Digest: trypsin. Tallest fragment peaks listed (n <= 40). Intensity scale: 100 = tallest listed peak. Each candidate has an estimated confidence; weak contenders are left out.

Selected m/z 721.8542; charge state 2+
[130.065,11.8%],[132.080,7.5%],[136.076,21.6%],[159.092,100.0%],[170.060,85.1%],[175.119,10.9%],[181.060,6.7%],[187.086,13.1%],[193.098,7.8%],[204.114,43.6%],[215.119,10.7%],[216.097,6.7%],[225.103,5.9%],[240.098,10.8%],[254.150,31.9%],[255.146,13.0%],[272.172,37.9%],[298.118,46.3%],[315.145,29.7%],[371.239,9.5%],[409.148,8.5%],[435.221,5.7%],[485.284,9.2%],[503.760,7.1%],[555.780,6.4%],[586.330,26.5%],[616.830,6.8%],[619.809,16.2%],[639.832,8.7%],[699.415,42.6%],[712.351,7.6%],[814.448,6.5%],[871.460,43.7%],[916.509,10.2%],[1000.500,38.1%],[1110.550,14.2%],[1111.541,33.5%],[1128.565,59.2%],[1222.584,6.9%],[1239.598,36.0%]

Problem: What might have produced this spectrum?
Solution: WQQEGDITNVPR, confident

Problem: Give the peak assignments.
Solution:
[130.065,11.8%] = none,[132.080,7.5%] = none,[136.076,21.6%] = none,[159.092,100.0%] = W immonium,[170.060,85.1%] = none,[175.119,10.9%] = y1,[181.060,6.7%] = none,[187.086,13.1%] = none,[193.098,7.8%] = none,[204.114,43.6%] = none,[215.119,10.7%] = none,[216.097,6.7%] = int TN,[225.103,5.9%] = none,[240.098,10.8%] = none,[254.150,31.9%] = none,[255.146,13.0%] = y2-NH3,[272.172,37.9%] = y2,[298.118,46.3%] = b2-NH3,[315.145,29.7%] = b2,[371.239,9.5%] = y3,[409.148,8.5%] = none,[435.221,5.7%] = none,[485.284,9.2%] = y4,[503.760,7.1%] = none,[555.780,6.4%] = y10-H2O++,[586.330,26.5%] = y5,[616.830,6.8%] = none,[619.809,16.2%] = y11-H2O++,[639.832,8.7%] = none,[699.415,42.6%] = y6,[712.351,7.6%] = none,[814.448,6.5%] = y7,[871.460,43.7%] = y8,[916.509,10.2%] = none,[1000.500,38.1%] = y9,[1110.550,14.2%] = y10-H2O,[1111.541,33.5%] = y10-NH3,[1128.565,59.2%] = y10,[1222.584,6.9%] = none,[1239.598,36.0%] = y11-NH3

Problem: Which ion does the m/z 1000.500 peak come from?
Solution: Ion y9 is the peak at m/z 1000.500: the last 9 residues (EGDITNVPR), charge 1+.

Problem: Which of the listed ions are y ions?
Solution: y1, y2, y3, y4, y5, y6, y7, y8, y9 and y10.

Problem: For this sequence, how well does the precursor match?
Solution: Expected m/z 721.8548; deviation -0.8 ppm.

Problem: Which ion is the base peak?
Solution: The ion observed at m/z 159.092 is W immonium. It represents the immonium ion of tryptophan.